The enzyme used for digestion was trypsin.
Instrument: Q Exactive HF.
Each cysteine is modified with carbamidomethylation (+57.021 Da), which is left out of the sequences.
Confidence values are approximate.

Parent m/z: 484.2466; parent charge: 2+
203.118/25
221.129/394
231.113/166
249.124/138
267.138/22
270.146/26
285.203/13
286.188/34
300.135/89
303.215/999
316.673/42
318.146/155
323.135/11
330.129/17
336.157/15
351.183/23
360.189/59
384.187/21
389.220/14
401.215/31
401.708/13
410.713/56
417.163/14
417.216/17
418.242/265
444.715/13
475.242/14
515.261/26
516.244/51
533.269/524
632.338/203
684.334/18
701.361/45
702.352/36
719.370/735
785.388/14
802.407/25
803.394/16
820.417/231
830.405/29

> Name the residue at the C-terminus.
Arginine [R].

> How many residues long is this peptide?
Length: 8 residues.

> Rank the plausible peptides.
FTSVN[+0.9840]DKR (prob. 0.99)

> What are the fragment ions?
221.129 (a2) | 231.113 (b2-H2O) | 249.124 (b2) | 267.138 (y4++) | 285.203 (y2-H2O) | 286.188 (y2-NH3) | 303.215 (y2) | 316.673 (y5++) | 318.146 (b3-H2O) | 330.129 (internal-VN[+0.9840]D) | 336.157 (b3) | 351.183 (y6-H2O++) | 360.189 (y6++) | 401.215 (y3-NH3) | 401.708 (y7-H2O++) | 410.713 (y7++) | 417.163 (internal-SVN[+0.9840]D) | 417.216 (b4-H2O) | 418.242 (y3) | 475.242 (parent-H2O++) | 515.261 (y4-H2O) | 516.244 (y4-NH3) | 533.269 (y4) | 632.338 (y5) | 701.361 (y6-H2O) | 719.370 (y6) | 802.407 (y7-H2O) | 803.394 (y7-NH3) | 820.417 (y7)